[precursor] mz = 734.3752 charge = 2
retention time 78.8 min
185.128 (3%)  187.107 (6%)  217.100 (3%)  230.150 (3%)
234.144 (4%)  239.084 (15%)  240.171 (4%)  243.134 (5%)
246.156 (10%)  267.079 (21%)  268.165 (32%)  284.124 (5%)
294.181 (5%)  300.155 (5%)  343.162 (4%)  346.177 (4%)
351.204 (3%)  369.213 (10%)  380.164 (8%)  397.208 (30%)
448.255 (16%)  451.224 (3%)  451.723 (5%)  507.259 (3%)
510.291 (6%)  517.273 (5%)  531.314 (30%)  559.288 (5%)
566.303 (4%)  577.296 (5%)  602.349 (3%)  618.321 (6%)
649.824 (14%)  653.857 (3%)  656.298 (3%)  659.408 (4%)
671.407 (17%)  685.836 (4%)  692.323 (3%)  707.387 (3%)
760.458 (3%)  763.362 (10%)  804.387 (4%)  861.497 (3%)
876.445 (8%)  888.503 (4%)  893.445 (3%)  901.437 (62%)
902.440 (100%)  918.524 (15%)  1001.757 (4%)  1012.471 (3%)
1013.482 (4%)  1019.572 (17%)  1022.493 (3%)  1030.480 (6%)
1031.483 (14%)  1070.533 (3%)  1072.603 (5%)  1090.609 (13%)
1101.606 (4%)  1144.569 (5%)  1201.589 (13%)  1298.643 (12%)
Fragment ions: 246.156 is y2; 517.273 is y5; 618.321 is y6; 804.387 is y8; 901.437 is y9; 451.224 is y9^2+; 1030.480 is y10; 268.165 is b3; 1012.471 is y10-H2O; 240.171 is a3; 284.124 is internal EPG; 300.155 is internal GLE; 343.162 is internal AAEA; 397.208 is internal PGLE
Putative peptide: AVPGLEPGETAAEAR
Assignment confidence: confident, 99%
Formula: C62H102N18O23; Precursor error: -0.5 ppm; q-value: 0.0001; Protein: Deoxyribodipyrimidine photo-lyase (phr, Q8KF21); Position in protein: 215-229; Species: Chlorobaculum tepidum; Order not shown by the fragments: A1-P3, G4-L5, G8-E9, A11-E13, A14-R15

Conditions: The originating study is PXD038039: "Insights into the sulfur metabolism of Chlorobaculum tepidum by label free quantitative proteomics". Species of origin: Chlorobaculum tepidum TLS. Recorded for this sample: material: whole cell lysate; time: 20 hours post incubation. Protease: trypsin. The technique used to fragment the peptides was HCD.